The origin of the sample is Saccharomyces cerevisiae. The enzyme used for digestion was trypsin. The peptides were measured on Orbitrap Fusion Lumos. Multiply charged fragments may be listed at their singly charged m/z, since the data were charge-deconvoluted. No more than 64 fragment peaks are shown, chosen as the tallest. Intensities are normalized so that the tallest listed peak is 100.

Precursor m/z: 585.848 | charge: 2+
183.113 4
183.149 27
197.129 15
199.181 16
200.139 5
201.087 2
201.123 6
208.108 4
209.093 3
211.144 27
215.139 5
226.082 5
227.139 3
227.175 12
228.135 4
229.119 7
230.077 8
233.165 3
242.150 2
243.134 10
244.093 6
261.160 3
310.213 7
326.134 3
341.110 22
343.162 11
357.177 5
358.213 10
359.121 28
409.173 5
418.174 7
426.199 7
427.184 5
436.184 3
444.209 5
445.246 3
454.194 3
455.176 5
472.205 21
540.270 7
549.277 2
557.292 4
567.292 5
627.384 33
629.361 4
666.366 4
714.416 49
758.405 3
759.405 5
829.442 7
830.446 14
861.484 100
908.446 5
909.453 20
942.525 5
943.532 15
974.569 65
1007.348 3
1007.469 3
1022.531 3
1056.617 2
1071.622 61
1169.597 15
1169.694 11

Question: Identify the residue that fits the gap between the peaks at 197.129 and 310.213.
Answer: Observed difference: 113.084. Matching residue: leucine or isoleucine (L/I). Residue mass: 113.084.

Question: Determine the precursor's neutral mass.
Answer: (m/z − 1.00728) × 2 = 1169.681 Da.

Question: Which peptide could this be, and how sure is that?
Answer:
- VPLFSPLIER - very high, 99%

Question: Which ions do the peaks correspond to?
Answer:
  627.384 y5
  714.416 y6
  861.484 y7
  974.569 y8
  1071.622 y9
  197.129 b2
  310.213 b3
  183.149 int(PL-CO)
  199.181 int(LI-CO)
  211.144 int(PL)
  215.139 int(IE-CO)
  227.175 int(LI)
  233.165 int(LF-CO)
  243.134 int(IE)
  261.160 int(LF)
  358.213 int(PLF)
  445.246 int(PLFS)

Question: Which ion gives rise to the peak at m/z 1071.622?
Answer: mz=1071.622; ion=y9; description=the last 9 residues (PLFSPLIER), charge 1+

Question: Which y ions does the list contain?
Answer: y5, y6, y7, y8 and y9.

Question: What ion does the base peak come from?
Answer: That's y7 at m/z 861.484, in other words the last 7 residues (FSPLIER), charge 1+.